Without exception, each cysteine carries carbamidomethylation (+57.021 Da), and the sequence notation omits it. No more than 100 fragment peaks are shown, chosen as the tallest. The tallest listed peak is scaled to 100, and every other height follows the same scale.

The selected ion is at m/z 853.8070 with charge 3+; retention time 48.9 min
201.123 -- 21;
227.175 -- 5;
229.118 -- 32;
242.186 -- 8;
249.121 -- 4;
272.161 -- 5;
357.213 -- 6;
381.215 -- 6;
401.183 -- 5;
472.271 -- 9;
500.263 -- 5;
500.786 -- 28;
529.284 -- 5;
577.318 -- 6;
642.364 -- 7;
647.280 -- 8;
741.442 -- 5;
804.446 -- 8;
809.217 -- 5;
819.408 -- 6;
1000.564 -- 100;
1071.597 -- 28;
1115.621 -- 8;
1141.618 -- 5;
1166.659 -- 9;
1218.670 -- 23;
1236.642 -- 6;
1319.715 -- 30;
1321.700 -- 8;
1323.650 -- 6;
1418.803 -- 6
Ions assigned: 577.318 is y5, 804.446 is y7 +NL, 1000.564 is y9 +PV, 500.786 is y9++, 1071.597 is y10 +A, 1218.670 is y11 +F, 1319.715 is y12 +T, 1418.803 is y13 +V, 1115.621 is y21++, 229.118 is b2 +VE, 500.263 is b5 +TGL, 741.442 is b7 +LK, 1141.618 is b11, 357.213 is y3-H2O, 201.123 is a2, 472.271 is a5, 227.175 is internal LL, 242.186 is internal LK, 249.121 is internal TF, 272.161 is internal TGL, 401.183 is internal PGM[Oxidation]V
Candidates:
- VETGLLKPGM[Oxidation]VVTFAPVNLTTEVK [85%]
- VETGLLKP[Oxidation]GMVVTFAPVNLTTEVK [5%]
Formula: C116H195N27O35S; Precursor mass error: -1.5 ppm; Intensity explained: 84%; Source protein: Elongation factor 1-alpha (NEZAVI_LOCUS14427, A0A9P0HRN9); Position in protein: 267-290; Species: Nezara viridula; Order not fixed by the main ion series: V1-E2, G4-L5, L6-K7, P8-V11, P16-V17, N18-L19, T20-K24

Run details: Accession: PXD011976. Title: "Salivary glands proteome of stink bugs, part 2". Species: Nezara viridula. Enzymatic digestion was performed using trypsin. MS/MS acquired on Q Exactive Plus.